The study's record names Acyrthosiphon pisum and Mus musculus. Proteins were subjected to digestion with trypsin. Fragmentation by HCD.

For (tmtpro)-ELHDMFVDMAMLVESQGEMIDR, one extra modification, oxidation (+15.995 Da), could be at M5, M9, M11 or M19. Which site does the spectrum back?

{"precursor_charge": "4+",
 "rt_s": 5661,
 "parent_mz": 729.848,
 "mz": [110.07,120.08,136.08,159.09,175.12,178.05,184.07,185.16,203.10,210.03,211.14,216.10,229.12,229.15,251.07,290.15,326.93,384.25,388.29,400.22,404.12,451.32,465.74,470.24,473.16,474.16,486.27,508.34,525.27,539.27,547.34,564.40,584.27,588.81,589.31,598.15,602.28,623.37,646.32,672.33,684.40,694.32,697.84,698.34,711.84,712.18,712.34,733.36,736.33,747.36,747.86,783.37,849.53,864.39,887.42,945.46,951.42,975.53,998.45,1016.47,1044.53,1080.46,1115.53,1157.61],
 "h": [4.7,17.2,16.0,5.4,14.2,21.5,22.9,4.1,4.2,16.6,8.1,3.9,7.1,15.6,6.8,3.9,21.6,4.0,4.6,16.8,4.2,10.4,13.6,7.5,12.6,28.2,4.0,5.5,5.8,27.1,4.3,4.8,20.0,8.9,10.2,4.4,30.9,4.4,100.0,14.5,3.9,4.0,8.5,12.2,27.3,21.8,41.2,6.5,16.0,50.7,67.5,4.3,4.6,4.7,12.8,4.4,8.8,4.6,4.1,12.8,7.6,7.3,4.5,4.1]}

M19 is the site: (tmtpro)-ELHDMFVDMAMLVESQGEM(ox)IDR. A fit to y6+ at 736.33, y8+ at 951.42 and y9+ at 1080.46 is obtained with M19 and not with M11. Placement on M19 fits b9++ at 711.84, y6+ at 736.33 and b10++ at 747.36; placement on M9 does not. b8++ at 646.32, b9++ at 711.84 and b10++ at 747.36 can be matched with the modification on M19, but not with it on M5.

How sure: near certain
Ions assigned:
110.07 → imm(H)
120.08 → imm(F)
175.12 → y1+
216.10 → internal-SQ
229.12 → internal-VE
290.15 → y2+
400.22 → b4++
465.74 → b5++
486.27 → y4-CH4SO+
539.27 → b6++
547.34 → b2+
588.81 → b7++
589.31 → b7++ isotope
646.32 → b8++
672.33 → y6-CH4SO+
684.40 → b3+
711.84 → b9++
712.34 → b9++ isotope
736.33 → y6+
747.36 → b10++
747.86 → b10++ isotope
864.39 → y7+
887.42 → y8-CH4SO+
951.42 → y8+
1016.47 → y9-CH4SO+
1080.46 → y9+
1115.53 → y10-CH4SO+